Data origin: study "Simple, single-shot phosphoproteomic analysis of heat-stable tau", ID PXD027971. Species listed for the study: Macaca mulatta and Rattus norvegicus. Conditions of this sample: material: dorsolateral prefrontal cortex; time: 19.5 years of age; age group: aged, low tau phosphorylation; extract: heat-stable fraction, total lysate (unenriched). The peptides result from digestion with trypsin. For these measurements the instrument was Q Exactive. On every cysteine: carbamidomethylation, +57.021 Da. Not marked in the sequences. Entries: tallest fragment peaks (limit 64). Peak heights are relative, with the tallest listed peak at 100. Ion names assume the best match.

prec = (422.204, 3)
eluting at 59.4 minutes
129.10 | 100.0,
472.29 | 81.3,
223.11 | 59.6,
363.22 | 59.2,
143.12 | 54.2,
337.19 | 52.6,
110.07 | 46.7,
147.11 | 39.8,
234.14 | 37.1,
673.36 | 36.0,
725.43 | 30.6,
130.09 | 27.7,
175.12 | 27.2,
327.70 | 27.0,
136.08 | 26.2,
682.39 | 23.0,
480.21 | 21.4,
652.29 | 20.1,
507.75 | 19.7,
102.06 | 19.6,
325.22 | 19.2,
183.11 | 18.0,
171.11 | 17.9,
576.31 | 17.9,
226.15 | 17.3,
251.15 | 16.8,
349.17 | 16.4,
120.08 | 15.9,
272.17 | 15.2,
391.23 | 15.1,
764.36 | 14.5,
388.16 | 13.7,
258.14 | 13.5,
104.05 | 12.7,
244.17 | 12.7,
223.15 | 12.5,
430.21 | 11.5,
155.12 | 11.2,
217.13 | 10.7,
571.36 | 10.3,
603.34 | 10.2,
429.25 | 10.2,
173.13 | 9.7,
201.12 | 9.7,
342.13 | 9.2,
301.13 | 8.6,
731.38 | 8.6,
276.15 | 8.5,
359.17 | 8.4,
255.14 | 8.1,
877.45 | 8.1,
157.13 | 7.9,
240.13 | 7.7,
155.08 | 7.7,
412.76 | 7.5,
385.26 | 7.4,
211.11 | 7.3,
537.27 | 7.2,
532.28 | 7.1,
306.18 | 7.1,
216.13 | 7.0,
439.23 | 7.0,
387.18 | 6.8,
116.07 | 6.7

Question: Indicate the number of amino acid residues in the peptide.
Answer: The peptide has 10 residues.

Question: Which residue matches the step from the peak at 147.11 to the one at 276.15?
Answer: The interval measures 129.04 and matches glutamate (E), residue mass 129.04.

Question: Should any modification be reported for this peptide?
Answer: Negative.

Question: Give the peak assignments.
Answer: 147.11 is y1 +K | 276.15 is y2 +E | 764.36 is y6 | 877.45 is y7 +L | 439.23 is y7^2 | 507.75 is y8^2 +H | 388.16 is b3 +SYH | 129.10 is y1-18 | 130.09 is y1-17 | 258.14 is y2-18 | 387.18 is y3-18 | 223.11 is a2 | 102.06 is E immonium | 110.07 is H immonium | 136.08 is Y immonium

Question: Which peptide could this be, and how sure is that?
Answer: SYHLACKEEK
Reliability: 0.99
Close rivals: none